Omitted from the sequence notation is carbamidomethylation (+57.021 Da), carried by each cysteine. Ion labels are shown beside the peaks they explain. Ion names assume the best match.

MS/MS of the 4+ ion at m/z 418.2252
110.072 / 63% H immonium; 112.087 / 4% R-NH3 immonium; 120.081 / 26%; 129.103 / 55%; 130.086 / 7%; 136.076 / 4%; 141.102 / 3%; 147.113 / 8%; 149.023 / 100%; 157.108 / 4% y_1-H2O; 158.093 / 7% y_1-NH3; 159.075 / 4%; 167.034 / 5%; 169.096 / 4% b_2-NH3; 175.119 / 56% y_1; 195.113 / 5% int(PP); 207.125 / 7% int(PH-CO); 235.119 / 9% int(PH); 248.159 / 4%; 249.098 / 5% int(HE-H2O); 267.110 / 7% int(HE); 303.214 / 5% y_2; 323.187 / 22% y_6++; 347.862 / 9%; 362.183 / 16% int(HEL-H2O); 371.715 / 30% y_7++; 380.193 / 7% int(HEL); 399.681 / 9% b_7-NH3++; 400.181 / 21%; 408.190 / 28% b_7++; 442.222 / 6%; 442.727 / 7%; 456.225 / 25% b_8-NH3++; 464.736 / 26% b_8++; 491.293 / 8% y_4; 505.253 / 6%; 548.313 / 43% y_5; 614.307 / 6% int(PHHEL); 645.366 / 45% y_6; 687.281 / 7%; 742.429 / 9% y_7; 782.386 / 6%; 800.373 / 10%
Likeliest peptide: KGEPHHELPPGSTKR - very strong, 99%
Calculated monoisotopic mass: 1668.8696 Da; Intensity explained: 61%; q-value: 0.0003; Protein: Cellular tumor antigen p53 (TP53, P04637); Order taken from the database: K1-E7, S12-T13

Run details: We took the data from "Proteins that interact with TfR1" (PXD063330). Species sampled: Homo sapiens. The sample: material: cell lysate immunoprecipitate; genotype: stable Flag-TfR1 expression; treatment: anti-Flag pull-down (bait Flag-TfR1); extract: anti-Flag immunoprecipitation, gel-excised tryptic digest. The proteins were cleaved with trypsin. MS2 spectra: HCD, acquired on Q Exactive.